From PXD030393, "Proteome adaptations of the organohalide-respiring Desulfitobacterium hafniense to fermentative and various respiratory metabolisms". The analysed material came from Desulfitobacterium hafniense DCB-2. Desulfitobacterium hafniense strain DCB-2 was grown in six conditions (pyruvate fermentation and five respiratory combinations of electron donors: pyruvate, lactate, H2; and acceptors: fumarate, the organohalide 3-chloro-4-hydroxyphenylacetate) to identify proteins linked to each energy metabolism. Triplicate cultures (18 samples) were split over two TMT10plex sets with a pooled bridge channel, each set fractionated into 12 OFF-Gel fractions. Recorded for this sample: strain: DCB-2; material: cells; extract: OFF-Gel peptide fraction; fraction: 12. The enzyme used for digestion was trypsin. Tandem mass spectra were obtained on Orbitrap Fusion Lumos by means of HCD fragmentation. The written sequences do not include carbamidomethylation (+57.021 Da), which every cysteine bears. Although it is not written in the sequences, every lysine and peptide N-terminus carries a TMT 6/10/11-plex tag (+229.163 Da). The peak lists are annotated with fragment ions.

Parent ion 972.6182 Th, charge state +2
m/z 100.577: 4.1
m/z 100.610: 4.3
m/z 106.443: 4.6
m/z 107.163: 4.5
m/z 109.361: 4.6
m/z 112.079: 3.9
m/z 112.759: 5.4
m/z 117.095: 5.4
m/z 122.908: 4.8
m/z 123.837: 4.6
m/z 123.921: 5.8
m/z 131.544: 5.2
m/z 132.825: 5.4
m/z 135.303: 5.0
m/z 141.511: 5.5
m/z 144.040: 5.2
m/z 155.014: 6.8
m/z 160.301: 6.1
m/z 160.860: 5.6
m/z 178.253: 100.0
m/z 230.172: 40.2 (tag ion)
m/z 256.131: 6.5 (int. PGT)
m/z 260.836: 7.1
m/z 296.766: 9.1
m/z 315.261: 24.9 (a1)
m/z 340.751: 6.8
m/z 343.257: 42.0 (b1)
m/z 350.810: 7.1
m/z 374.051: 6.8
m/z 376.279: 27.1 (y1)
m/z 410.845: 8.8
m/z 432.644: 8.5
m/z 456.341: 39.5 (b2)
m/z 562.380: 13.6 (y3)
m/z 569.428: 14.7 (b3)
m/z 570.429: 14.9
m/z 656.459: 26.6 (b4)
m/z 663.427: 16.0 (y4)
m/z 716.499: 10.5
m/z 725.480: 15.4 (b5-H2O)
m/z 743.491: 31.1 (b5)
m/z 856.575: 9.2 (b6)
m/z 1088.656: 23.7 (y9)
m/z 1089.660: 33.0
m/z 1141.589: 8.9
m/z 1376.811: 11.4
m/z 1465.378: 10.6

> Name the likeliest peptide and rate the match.
1) ILLSSLPGTAVTSVK - 99%

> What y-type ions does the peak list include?
y1, y3, y4 and y9.

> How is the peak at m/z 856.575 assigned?
The ion observed at m/z 856.575 is b6. It represents the first 6 residues (ILLSSL), charge 1+.

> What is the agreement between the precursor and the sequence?
Using the theoretical m/z of 972.6109, one obtains an error of +7.5 ppm.